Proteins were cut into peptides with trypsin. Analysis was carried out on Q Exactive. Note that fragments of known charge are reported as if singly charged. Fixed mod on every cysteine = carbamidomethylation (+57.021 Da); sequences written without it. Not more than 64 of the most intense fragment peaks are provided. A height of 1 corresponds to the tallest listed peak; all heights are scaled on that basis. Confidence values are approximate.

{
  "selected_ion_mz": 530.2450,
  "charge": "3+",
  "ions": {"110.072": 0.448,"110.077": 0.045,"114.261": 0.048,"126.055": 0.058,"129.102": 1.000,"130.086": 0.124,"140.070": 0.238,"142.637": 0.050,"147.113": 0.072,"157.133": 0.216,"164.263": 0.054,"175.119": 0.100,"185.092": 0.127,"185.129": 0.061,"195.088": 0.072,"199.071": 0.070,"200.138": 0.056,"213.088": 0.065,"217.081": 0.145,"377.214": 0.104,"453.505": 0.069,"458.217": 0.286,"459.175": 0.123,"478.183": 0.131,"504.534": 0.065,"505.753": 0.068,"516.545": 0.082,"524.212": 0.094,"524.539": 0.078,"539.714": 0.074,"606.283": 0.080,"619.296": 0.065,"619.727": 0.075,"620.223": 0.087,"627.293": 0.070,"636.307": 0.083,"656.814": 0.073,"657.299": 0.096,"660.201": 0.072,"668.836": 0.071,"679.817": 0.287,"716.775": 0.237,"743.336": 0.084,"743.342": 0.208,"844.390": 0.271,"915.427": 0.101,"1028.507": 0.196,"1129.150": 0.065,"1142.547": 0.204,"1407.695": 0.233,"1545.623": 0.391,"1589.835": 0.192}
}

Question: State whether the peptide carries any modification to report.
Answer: No modifications to list.

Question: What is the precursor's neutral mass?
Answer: First m/z − 1.00728, then × 3: 1587.713 Da.

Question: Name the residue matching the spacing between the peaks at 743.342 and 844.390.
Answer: Delta = 101.048; match: threonine (T) (residue mass 101.048).

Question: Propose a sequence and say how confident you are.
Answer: ETSENLATHNDTTR
Chance of being right: 99%

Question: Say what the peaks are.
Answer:
110.072  H immonium
679.817  y12++
458.217  y8++
844.390  y7
743.342  y6
1142.547  y10
1028.507  y9
377.214  y3
915.427  y8
175.119  y1
636.307  y11++
606.283  y5
627.293  y11-H2O++
505.753  y9-H2O++
213.088  b2-H2O

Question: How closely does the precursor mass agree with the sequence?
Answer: Against the calculated m/z of 530.2448, the error is +0.4 ppm.

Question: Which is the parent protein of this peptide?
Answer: (3R)-3-hydroxyacyl-CoA dehydrogenase (NEMVEDRAFT_v1g241360, A7RXH2), residues 49 to 62.

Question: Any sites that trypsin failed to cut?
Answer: It has none.

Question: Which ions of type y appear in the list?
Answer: y1, y3, y5, y6, y7, y8, y9, y10, y11 and y12.